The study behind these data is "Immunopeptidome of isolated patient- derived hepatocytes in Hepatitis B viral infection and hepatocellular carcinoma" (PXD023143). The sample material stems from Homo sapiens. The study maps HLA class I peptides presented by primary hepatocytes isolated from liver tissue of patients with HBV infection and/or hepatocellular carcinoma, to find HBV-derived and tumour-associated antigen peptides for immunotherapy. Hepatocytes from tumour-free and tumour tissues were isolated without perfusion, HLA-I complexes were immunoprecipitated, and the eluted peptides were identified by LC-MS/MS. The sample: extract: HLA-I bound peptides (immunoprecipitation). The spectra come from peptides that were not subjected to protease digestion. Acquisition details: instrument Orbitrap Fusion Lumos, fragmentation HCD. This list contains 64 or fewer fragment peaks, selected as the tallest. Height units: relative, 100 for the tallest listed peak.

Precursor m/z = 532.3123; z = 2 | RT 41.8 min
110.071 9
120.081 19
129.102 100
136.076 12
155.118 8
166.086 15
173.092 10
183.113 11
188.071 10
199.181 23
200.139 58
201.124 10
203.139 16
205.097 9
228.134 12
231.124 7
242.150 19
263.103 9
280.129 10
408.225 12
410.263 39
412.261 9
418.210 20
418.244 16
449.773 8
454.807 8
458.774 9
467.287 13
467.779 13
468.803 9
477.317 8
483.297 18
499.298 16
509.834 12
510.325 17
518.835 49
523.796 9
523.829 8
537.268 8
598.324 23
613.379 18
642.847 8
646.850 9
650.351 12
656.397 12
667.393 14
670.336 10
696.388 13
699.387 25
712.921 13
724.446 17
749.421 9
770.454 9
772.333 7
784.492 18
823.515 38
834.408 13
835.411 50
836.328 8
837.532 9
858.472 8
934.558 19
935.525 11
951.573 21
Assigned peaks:
mz,ion
120.081,imm(F)
784.492,b7
510.325,b5-NH3
166.086,y1
650.351,y5
408.225,y3
656.397,b6
935.525,y8
280.129,y2
263.103,y2-NH3
749.421,y6
523.796,parent-NH3++
449.773,b8++
537.268,y4
Possible identities:
#1 KSVVLEKNF | 0.99
PTMs: none | Formula: C49H82N12O14 | Precursor neutral mass: 1062.610 Da | Order not fixed by the main ion series: S2-V3